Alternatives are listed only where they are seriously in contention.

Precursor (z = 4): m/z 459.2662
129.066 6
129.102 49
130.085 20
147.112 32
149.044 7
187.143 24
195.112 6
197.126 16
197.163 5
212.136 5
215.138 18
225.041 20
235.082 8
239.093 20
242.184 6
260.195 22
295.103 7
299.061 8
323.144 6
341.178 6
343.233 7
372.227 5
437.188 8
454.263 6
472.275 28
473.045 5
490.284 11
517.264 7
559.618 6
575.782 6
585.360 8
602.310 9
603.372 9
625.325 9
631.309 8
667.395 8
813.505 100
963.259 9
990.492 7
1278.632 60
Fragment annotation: 147.11 y1 +K, 260.20 y2 +L, 490.28 y4 +TE, 603.37 y5 +L, 813.51 y7 +PI, 343.23 b3 +KTL, 472.28 b4 +E, 585.36 b5 +I, 129.10 y1-H2O, 130.09 y1-NH3, 242.18 y2-H2O, 212.14 b2-H2O, 454.26 b4-H2O, 187.14 internal-TL-CO, 197.13 internal-TL-H2O, 215.14 internal-TL, 323.14 internal-ANH, 437.19 internal-NANH, 667.40 internal-PILTEL
Putative peptide: KTLEINANHPILTELK
Reliability: 0.99
Mods: none
Chemical formula: C82H140N22O25
Theoretical neutral mass: 1833.0360 Da
Precursor error: -0.2 ppm
Matched intensity: 63%

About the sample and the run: Sample source (organism): Paramecium tetraurelia. The study asks how the Paramecium PiggyMac (Pgm) domesticated transposase and its PgmL partners are targeted during programmed DNA elimination. Proximity labelling proteomes of Pgm and PgmL4a revealed condensin I subunits, and immunoprecipitations of a developmental condensin tested its physical links to the cleavage machinery. The proteins underwent trypsin digestion. Data acquired on timsTOF Pro 2.